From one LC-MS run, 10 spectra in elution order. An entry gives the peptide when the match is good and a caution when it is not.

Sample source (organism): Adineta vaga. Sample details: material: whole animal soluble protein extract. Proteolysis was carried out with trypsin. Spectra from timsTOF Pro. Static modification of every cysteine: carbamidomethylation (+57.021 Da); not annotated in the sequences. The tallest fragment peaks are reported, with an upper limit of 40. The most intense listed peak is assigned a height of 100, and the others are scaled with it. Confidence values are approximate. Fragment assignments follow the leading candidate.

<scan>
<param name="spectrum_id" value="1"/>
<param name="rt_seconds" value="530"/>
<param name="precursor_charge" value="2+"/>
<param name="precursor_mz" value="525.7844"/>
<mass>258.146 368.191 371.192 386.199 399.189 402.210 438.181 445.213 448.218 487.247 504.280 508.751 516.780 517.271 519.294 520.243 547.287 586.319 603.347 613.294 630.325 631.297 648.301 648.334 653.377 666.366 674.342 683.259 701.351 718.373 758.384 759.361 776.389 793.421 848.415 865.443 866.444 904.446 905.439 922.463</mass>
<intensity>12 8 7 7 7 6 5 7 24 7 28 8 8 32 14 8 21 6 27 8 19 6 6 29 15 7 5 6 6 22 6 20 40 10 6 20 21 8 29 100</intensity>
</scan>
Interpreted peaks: y2-17 (258.146) | y3-17 (386.199) | b4 (448.218) | y4-17 (487.247) | y4 (504.280) | p-18^2 (516.780) | p-17^2 (517.271) | a5 (519.294) | b5 (547.287) | y5-17 (586.319) | y5 (603.347) | b6-18 (630.325) | b6 (648.334) | y6-17 (701.351) | y6 (718.373) | b7-18 (758.384) | b7-17 (759.361) | b7 (776.389) | y7-17 (848.415) | y7 (865.443) | y7 iso1 (866.444) | b8 (904.446) | y8-17 (905.439) | y8 (922.463)
Peptide matches:
  KGFDVTQQK: confident, 99%
Bonds covered: 8 of 8

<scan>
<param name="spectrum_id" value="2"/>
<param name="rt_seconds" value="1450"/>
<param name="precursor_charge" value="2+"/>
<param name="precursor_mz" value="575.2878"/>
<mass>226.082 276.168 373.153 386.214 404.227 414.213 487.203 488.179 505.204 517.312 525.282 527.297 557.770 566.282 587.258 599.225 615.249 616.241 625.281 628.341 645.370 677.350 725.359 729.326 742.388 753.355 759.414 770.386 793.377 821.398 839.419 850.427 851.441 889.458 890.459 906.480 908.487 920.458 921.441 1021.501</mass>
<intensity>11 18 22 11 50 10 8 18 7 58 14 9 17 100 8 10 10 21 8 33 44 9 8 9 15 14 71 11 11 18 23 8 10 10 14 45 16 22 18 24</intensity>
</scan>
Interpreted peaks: b2-18 (226.082) | y2 (276.168) | b3-18 (373.153) | y3-18 (386.214) | y3 (404.227) | b4-17 (488.179) | b4 (505.204) | y4 (517.312) | p-18^2 (566.282) | b5-18 (615.249) | b5-17 (616.241) | y5-17 (628.341) | y5 (645.370) | b6-17 (729.326) | y6-17 (742.388) | y6 (759.414) | y7-17 (889.458) | y7 (906.480) | y8 (1021.501)
Peptide matches:
  QDFNQLQTR: confident, 99%
Bonds covered: 7 of 8

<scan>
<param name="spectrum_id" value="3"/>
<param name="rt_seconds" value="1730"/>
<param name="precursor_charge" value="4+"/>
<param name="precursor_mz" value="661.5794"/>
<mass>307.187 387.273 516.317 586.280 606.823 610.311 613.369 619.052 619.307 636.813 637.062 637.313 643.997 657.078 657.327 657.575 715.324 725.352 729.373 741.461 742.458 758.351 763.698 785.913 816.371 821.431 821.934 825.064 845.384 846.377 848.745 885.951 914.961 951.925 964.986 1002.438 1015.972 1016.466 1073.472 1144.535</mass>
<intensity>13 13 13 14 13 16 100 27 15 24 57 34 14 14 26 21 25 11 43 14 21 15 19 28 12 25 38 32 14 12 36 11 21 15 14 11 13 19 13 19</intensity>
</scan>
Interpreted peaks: y5^2 (307.187) | y3 (387.273) | y4 (516.317) | b6 (586.280) | y5 (613.369) | y22^4 (619.052) | y22^4 iso1 (619.307) | y23^4 (636.813) | y23^4 iso1 (637.062) | y23^4 iso2 (637.313) | p-18^4 (657.078) | p-17^4 (657.327) | p-17^4 iso1 (657.575) | b7 (715.324) | y12^2 (729.373) | y6 (741.461) | y13^2 (785.913) | b8 (816.371) | y14^2 (821.431) | y14^2 iso1 (821.934) | y22^3 (825.064) | y23^3 (848.745) | y15^2 (885.951) | b18^2 (951.925) | y17^2 (964.986) | b10 (1002.438) | b19^2 (1015.972) | b19^2 iso1 (1016.466) | b11 (1073.472) | y20^2 (1144.535)
Peptide matches:
  VAGKDDETGEALSQRDDDKPEVIR: confident, 99%
Bonds covered: 14 of 23

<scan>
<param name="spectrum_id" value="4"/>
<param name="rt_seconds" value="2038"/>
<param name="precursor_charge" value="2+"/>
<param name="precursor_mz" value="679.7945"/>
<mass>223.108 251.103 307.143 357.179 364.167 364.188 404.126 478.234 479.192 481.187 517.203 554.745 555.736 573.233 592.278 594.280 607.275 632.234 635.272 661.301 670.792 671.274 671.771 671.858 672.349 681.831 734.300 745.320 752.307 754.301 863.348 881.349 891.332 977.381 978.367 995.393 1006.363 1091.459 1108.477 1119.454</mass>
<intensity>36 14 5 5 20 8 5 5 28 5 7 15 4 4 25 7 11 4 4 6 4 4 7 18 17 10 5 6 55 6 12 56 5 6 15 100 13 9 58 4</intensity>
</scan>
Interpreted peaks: a2 (223.108) | b2 (251.103) | y2 (307.143) | int. INE (357.179) | y3 (364.167) | b3 (364.188) | int. NEC (404.126) | b4 (478.234) | y4 (479.192) | y9^2 (554.745) | y5 (592.278) | b5 (607.275) | p-18^2 (670.792) | p-17^2 (671.274) | y6-18 (734.300) | y6 (752.307) | y7 (881.349) | y8-18 (977.381) | y8-17 (978.367) | y8 (995.393) | y9-17 (1091.459) | y9 (1108.477)
Peptide matches:
  SYINECLDGCK: confident, 99%
Bonds covered: 8 of 10

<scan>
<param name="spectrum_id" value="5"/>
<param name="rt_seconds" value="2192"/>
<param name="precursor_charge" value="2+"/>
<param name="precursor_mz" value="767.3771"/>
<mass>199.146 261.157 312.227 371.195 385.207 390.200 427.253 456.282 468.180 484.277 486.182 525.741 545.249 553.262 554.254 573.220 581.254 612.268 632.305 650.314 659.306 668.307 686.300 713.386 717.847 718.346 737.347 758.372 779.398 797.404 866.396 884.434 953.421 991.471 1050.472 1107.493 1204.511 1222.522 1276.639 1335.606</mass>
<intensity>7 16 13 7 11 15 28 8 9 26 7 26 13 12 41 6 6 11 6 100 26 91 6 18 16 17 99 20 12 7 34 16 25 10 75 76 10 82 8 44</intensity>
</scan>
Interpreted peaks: b2 (199.146) | y3 (261.157) | b3 (312.227) | int. VIDG (385.207) | y4 (390.200) | b4 (427.253) | a5 (456.282) | b5 (484.277) | y10^2 (525.741) | y11-18^2 (545.249) | y5 (553.262) | y11^2 (554.254) | y6-18 (632.305) | y6 (650.314) | y13-18^2 (659.306) | y13^2 (668.307) | y14^2 (717.847) | y14^2 iso1 (718.346) | y7 (737.347) | p-18^2 (758.372) | b8-18 (779.398) | b8 (797.404) | y8 (866.396) | b9 (884.434) | y9 (953.421) | y10 (1050.472) | y11 (1107.493) | y12-18 (1204.511) | y12 (1222.522) | y13 (1335.606)
Peptide matches:
  VVIDGPSESPYEGGK: confident, 99%
Bonds covered: 12 of 14

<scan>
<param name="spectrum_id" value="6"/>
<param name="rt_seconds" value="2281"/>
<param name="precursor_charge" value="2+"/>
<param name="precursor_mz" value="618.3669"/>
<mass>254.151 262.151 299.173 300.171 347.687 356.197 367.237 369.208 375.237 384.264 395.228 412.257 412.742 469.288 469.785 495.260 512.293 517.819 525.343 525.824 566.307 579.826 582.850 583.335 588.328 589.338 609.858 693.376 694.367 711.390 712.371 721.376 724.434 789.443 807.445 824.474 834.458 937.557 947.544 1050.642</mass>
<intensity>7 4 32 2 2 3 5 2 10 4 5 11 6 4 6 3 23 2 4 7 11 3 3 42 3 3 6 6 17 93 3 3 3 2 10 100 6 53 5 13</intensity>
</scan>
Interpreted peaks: y2 (262.151) | b3 (299.173) | y6-17^2 (347.687) | y6^2 (356.197) | y3 (375.237) | b4-17 (395.228) | b4 (412.257) | y7^2 (412.742) | y8^2 (469.288) | y4-17 (495.260) | y4 (512.293) | b5 (525.343) | y9^2 (525.824) | y5-17 (566.307) | y10^2 (582.850) | y5 (583.335) | p-17^2 (609.858) | y6-18 (693.376) | y6-17 (694.367) | y6 (711.390) | b7 (724.434) | y7-17 (807.445) | y7 (824.474) | y8 (937.557) | y9 (1050.642)
Peptide matches:
  ANLLLQAHLSR: confident, 99%
Bonds covered: 9 of 10

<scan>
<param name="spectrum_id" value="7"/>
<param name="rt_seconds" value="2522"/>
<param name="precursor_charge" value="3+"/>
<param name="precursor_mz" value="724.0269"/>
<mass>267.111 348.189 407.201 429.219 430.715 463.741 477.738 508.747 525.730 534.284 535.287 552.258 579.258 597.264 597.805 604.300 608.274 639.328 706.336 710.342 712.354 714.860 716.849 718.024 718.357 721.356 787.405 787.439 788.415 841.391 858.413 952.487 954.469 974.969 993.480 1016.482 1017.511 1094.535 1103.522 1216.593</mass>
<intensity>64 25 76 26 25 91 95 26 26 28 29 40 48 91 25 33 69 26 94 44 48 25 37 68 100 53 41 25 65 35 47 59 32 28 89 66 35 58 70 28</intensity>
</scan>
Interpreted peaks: b2 (267.111) | y4 (348.189) | b8^2 (477.738) | y10^2 (508.747) | b9^2 (534.284) | y11^2 (552.258) | b5-18 (579.258) | b5 (597.264) | b11-17^2 (597.805) | y6 (608.274) | b13-17^2 (716.849) | p-18^3 (718.024) | p-17^3 (718.357) | y7 (721.356) | y15^2 (787.405) | b7 (841.391) | y8 (858.413) | y18^2 (952.487) | b8 (954.469) | b18-18^2 (974.969) | y10 (1016.482) | y11 (1103.522) | y12 (1216.593)
Peptide matches:
  HESKDPFLLSGTHIMEGSGK: confident, 99%
Bonds covered: 10 of 19

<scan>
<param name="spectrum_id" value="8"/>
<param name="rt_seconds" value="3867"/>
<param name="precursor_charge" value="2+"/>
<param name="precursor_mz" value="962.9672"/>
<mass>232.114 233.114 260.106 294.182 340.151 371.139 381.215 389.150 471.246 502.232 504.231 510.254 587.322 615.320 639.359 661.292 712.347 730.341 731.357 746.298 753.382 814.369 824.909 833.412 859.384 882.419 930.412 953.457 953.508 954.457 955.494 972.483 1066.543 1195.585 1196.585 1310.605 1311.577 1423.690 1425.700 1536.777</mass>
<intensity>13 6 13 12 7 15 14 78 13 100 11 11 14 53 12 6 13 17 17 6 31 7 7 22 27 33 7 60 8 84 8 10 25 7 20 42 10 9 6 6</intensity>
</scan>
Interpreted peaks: a2 (232.114) | b2 (260.106) | y2 (294.182) | b3-18 (371.139) | y3 (381.215) | b3 (389.150) | int. ELID (471.246) | b4 (502.232) | y4 (510.254) | a5 (587.322) | b5 (615.320) | y12^2 (712.347) | b6 (730.341) | y6 (753.382) | y14-17^2 (824.909) | y14^2 (833.412) | b7 (859.384) | y7 (882.419) | y8 (953.457) | p-17^2 (954.457) | b8 (972.483) | y9 (1066.543) | y10 (1195.585) | y11 (1310.605) | y12 (1423.690) | y13 (1536.777)
Peptide matches:
  CVELIDEIAEDKESFK: confident, 99%
Bonds covered: 12 of 15

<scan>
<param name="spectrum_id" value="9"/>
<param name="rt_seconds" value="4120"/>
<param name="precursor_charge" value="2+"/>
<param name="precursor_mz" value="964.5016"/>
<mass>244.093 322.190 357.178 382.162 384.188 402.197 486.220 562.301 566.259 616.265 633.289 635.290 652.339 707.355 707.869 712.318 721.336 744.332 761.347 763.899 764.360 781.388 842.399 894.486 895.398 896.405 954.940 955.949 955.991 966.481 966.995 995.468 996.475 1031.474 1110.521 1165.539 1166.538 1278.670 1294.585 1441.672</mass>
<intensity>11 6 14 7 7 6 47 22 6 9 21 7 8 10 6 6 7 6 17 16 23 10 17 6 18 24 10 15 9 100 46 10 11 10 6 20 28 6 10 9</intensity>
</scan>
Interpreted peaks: y2 (322.190) | y4 (566.259) | b6 (652.339) | y11^2 (707.355) | b7-17 (764.360) | b7 (781.388) | b8 (894.486) | p-17^2 (955.991)
Peptide matches:
  SNTIVHELNLQIEDFR: likely, 70%
  SNTVIHELNLQIEDFR: unlikely, 20%
The order of two neighbouring residues is in doubt.

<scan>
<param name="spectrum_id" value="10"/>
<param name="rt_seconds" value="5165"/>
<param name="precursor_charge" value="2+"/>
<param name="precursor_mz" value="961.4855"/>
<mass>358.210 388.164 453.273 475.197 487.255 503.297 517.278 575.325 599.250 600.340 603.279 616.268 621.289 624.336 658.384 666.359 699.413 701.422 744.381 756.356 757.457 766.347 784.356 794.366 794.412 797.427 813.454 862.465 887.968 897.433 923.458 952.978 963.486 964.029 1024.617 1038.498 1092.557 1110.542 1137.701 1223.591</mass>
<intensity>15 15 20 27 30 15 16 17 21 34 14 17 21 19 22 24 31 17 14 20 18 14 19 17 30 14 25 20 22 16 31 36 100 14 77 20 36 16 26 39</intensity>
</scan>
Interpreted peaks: b3 (388.164) | y4 (575.325) | b5-17 (599.250) | b5 (616.268) | y7 (862.465) | p-17^2 (952.978) | y9 (1092.557)
Peptide matches:
  WNSLDTLETSSILEWK: probable, 90%
Bonds covered: 5 of 15
Likely interfering peptide: AYDGTLYLPGIVGLNNIK (2+), giving b6 (621.289) | y6 (658.384) | y7 (757.457) | b7 (784.356) | b8 (897.433) | y10 (1024.617) | y11 (1137.701)